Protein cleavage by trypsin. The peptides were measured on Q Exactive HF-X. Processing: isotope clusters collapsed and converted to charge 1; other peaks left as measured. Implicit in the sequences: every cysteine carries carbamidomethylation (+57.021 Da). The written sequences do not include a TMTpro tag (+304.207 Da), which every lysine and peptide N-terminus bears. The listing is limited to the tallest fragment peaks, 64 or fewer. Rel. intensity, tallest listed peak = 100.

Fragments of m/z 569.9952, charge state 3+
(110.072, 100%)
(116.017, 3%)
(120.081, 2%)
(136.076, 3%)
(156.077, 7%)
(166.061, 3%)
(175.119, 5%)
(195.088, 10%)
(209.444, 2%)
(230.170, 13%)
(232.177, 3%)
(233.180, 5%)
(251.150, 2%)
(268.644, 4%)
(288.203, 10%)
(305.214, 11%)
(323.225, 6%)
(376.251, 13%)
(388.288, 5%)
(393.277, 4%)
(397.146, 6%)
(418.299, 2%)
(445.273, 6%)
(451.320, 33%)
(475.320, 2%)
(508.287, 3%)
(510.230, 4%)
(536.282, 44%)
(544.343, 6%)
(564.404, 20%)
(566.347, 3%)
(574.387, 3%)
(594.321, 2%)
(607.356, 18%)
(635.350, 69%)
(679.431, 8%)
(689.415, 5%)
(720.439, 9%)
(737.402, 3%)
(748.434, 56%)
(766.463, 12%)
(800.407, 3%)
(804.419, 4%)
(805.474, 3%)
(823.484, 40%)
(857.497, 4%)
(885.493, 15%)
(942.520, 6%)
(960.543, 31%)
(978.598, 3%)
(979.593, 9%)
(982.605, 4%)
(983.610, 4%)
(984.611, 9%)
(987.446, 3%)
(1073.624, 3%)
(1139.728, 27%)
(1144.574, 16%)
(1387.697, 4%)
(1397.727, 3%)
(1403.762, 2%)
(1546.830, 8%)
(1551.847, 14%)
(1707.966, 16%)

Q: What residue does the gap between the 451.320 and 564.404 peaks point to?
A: With a residue mass of 113.084, leucine or isoleucine (L/I) matches the gap of 113.084.

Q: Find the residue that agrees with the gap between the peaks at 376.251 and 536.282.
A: Gap of 160.031 observed, consistent with residue mass 160.031 for cysteine (C) with carbamidomethylation.

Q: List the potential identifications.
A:
1) ACVIHGSDLK: very high, 99%

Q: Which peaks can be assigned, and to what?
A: Imm-H 110.072, internal HG 195.088, internal IH 251.150, tag ion 305.214, b1+ 376.251, internal HGSD 397.146, y1+ 451.320, a2+ 508.287, b2+ 536.282, y2+ 564.404, a3+ 607.356, b3+ 635.350, y3+ 679.431, a4+ 720.439, b4+ 748.434, y4+ 766.463, y5-H2O+ 805.474, y5+ 823.484, a5+ 857.497, b5+ 885.493, b6+ 942.520, y6+ 960.543, y7+ 1073.624, b8+ 1144.574, precursor+ 1707.966

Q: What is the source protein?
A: Sodium/potassium-transporting ATPase subunit alpha (LOC103063371, A0A9F5IQ60), residues 633 to 642 (other genes whose proteins hold it: 1).

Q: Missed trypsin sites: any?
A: No missed sites.

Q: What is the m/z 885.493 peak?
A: The peak at m/z 885.493 is b5+: the first 5 residues (ACVIH), charge 1+.